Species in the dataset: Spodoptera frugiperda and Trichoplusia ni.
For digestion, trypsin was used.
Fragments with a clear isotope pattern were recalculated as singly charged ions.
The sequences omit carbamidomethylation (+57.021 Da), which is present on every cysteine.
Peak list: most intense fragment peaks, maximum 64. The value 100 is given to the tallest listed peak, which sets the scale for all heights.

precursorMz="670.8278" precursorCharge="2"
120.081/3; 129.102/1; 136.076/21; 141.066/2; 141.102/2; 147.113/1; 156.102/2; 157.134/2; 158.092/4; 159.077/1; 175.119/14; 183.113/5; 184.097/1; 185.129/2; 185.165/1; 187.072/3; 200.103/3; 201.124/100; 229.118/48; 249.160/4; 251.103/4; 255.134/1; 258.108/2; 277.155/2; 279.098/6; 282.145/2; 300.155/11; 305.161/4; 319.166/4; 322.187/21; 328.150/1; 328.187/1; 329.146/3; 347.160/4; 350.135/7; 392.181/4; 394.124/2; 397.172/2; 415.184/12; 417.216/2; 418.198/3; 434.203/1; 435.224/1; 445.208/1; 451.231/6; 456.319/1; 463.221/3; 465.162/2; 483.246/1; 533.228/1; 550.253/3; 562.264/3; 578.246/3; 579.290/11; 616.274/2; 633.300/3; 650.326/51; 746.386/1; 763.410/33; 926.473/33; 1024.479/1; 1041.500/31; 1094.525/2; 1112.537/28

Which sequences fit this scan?
DLADYIAQEFR
Probability: 0.99

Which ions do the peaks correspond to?
120.081: F immonium
136.076: Y immonium
157.134: internal LA-28
158.092: y1-17
159.077: internal AD-28
175.119: y1
185.129: internal LA
187.072: internal AD
200.103: internal AQ
201.124: a2
229.118: b2
249.160: internal YI-28
251.103: internal DY-28
258.108: internal QE
277.155: internal YI
279.098: internal DY
282.145: b3-18
300.155: b3
305.161: y2-17
322.187: y2
329.146: internal AQE
350.135: internal ADY
392.181: internal DYI
397.172: b4-18
415.184: b4
434.203: y3-17
451.231: y3
463.221: internal LADY
550.253: a5
562.264: y4-17
578.246: b5
579.290: y4
633.300: y5-17
650.326: y5
746.386: y6-17
763.410: y6
926.473: y7
1024.479: y8-17
1041.500: y8
1094.525: y9-18
1112.537: y9

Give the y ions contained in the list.
y1, y2, y3, y4, y5, y6, y7, y8 and y9.

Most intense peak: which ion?
m/z 201.124 is a2: the first 2 residues (DL), charge 1+, minus CO.

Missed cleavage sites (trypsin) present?
No site was missed.

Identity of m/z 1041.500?
m/z 1041.500 is due to y8, that is, the last 8 residues (DYIAQEFR), charge 1+.